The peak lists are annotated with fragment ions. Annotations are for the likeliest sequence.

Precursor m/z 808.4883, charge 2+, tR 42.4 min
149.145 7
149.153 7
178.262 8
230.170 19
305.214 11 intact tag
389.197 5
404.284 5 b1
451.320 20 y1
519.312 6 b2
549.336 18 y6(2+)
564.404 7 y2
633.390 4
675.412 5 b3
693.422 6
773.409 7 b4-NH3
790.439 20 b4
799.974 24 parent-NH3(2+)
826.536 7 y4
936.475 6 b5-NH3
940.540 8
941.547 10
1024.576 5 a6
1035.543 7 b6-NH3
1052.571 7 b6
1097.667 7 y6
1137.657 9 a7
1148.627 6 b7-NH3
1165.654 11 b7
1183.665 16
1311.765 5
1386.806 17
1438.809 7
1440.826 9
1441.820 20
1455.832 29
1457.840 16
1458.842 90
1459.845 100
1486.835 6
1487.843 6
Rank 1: (tmtpro)-VDRDYVLK(tmtpro)
Estimated confidence: firm, 99%
Mods: a TMTpro tag on the N-terminus and a TMTpro tag on K8; Molecular formula: C61[13C]14H124N14[15N]4O20; Mass error: +1.9 ppm; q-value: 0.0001; Species: Mus musculus; Neutral mass: 1614.962 Da; Order not shown by the fragments: Y5-V6

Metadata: This sample is of Mus musculus origin. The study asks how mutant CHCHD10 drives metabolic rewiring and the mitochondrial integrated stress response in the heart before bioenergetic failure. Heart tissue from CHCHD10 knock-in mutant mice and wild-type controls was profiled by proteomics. Sample conditions: material: heart. The protease here was trypsin. Tandem mass spectra were obtained on Orbitrap Fusion Lumos by means of HCD fragmentation.